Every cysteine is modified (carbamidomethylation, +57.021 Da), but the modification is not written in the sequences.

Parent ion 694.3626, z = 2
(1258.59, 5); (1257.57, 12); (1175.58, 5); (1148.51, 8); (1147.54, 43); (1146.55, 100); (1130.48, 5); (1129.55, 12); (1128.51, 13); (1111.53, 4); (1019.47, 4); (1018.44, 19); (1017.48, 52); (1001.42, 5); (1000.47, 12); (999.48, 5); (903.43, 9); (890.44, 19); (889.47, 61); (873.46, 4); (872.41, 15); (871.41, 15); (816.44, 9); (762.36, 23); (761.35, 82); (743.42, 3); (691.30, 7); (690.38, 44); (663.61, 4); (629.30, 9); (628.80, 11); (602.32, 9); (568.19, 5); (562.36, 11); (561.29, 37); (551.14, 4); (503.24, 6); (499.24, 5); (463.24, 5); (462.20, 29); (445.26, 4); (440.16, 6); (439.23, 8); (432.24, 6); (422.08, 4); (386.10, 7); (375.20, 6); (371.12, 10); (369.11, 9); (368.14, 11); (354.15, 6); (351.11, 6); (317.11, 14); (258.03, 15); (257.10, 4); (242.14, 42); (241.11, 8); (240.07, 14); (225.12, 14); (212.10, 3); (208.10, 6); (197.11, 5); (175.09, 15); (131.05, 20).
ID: LQEQQAEVSSIR
Conf.: 99%
Modifications: none | Molecular formula: C57H98N18O22 | Calculated monoisotopic mass: 1386.7103 Da | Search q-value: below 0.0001 | Order not shown by the fragments: L1-Q2, S10-I11
Fragment matches: y1 = 175.09, b2-NH3 = 225.12, b2 = 242.14, b3-NH3 = 354.15, b3 = 371.12, y3 = 375.20, y4 = 462.20, y4 13C = 463.24, b4 = 499.24, y5 = 561.29, y5 13C = 562.36, y11-H2O++ = 628.80, y6 = 690.38, y6 13C = 691.30, y7-H2O = 743.42, y7 = 761.35, y7 13C = 762.36, y8-H2O = 871.41, y8-NH3 = 872.41, y8-NH3 13C = 873.46, y8 = 889.47, y8 13C = 890.44, y9-H2O = 999.48, y9-NH3 = 1000.47, y9-NH3 13C = 1001.42, y9 = 1017.48, y9 13C = 1018.44, y10-H2O = 1128.51, y10 = 1146.55, y10 13C = 1147.54, y11-NH3 = 1257.57, y11-NH3 13C = 1258.59

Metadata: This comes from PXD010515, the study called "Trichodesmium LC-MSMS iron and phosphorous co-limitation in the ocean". Organism(s): Trichodesmium erythraeum IMS101. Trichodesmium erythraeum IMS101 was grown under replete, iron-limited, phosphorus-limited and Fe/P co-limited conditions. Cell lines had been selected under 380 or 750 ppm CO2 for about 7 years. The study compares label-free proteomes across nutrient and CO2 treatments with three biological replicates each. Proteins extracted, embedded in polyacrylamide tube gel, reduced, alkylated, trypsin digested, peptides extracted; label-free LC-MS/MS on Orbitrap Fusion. Recorded for this sample: strain: IMS101. Digestion was done with trypsin. Mass spectrometer: Orbitrap Fusion. Fragment tolerance: 0.5 m/z.